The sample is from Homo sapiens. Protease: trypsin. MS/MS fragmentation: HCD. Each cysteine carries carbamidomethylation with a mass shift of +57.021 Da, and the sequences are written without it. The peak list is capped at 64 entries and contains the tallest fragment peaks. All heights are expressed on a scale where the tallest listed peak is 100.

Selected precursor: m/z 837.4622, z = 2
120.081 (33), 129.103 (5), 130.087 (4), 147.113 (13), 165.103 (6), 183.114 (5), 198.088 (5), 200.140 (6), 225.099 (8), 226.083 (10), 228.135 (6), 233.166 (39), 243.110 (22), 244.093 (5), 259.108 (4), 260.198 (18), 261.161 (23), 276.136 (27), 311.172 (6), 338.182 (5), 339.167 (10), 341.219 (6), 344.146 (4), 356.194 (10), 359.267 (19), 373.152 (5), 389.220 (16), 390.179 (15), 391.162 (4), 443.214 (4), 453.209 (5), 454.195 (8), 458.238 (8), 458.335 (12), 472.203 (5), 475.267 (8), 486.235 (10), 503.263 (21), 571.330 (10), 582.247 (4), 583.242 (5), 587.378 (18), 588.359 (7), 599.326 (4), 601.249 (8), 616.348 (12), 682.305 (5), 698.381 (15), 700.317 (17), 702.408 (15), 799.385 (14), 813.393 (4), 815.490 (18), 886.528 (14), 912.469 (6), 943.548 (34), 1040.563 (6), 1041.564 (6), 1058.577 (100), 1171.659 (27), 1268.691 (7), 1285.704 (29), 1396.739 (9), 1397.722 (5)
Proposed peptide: IFQNLDGALDEVVLK (prob. 0.70) / IFQNLN[Deamidated]GALDEVVLK (prob. 0.20)
Observed mass: 1672.910 Da
Peak annotations, taking the likeliest candidate: 120.081 -> imm. F, 129.103 -> y1-H2O, 130.087 -> y1-NH3, 147.113 -> y1, 200.140 -> internal NL-CO, 228.135 -> internal NL, 233.166 -> a2, 243.110 -> internal QN, 244.093 -> internal DGA, 260.198 -> y2, 261.161 -> b2, 276.136 -> internal FQ, 344.146 -> internal DEV, 356.194 -> internal QNL, 359.267 -> y3, 389.220 -> b3, 390.179 -> internal FQN, 443.214 -> internal DEVV, 458.335 -> y4, 475.267 -> a4, 486.235 -> b4-NH3, 503.263 -> b4, 587.378 -> y5, 599.326 -> b5-NH3, 616.348 -> b5, 698.381 -> y13-H2O++, 702.408 -> y6, 815.490 -> y7, 886.528 -> y8, 943.548 -> y9, 1040.563 -> y10-H2O, 1041.564 -> y10-H2O 13C, 1058.577 -> y10, 1171.659 -> y11, 1285.704 -> y12, 1396.739 -> y13-NH3